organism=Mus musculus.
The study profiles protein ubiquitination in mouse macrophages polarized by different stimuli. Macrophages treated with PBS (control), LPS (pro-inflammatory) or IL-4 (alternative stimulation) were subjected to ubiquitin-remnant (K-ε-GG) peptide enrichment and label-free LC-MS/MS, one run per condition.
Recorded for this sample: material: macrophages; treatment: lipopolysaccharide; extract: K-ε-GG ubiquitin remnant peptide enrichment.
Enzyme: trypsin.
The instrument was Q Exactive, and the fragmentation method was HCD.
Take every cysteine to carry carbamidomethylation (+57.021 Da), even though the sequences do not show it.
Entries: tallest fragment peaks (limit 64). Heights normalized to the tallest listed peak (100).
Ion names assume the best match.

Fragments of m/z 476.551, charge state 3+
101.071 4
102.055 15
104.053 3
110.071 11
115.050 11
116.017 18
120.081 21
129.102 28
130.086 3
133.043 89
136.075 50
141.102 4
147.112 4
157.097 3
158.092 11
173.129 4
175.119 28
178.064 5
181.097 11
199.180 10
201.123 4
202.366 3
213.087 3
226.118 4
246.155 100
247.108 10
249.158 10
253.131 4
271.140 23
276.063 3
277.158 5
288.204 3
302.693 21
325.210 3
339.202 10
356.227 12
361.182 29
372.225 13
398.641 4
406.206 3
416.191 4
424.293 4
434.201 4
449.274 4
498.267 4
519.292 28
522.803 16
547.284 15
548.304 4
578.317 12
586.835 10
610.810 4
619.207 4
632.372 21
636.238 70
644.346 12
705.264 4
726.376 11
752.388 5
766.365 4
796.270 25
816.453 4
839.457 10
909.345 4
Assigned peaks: y1 at 175.119, y2 at 246.155, y3 at 361.182, y3(2+) at 181.097, y5 at 636.238, y6 at 796.270, y6(2+) at 398.641, y7 at 909.345, b2 at 356.227, b3 at 519.292, b4 at 632.372, y1-NH3 at 158.092, y5-NH3 at 619.207, b2-NH3 at 339.202, internal CD at 276.063, internal K(gg)Y at 406.206, imm C(cam) at 133.043, imm Y at 136.075
Match: IK(gg)YLCCDDAR
Match probability: 99%
Monoisotopic mass: 1426.6333 Da
Cleavages seen: 7 of 9
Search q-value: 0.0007
Order not fixed by the main ion series: I1-K2, C6-D7